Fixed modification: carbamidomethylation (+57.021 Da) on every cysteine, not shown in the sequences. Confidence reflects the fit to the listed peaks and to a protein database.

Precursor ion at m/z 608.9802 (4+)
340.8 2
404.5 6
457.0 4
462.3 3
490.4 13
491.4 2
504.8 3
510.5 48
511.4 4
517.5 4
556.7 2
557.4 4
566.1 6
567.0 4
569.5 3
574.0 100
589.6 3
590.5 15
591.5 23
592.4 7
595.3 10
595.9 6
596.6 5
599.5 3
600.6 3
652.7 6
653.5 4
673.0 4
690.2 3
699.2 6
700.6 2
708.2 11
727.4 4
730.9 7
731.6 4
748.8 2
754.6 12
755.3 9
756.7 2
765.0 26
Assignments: -
Top candidate: no confident match

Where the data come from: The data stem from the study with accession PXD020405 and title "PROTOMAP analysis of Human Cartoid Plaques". Sample: Homo sapiens. Sample conditions: material: carotid atherosclerotic plaque tissue; clinical group: carotid atherosclerosis; method: SDS-PAGE in-gel tryptic digest, label-free LC-MS/MS; fraction: gel band 3. Digest: trypsin. How were the ions fragmented? By CID. MS2 resolution: low (0.5 m/z tolerance).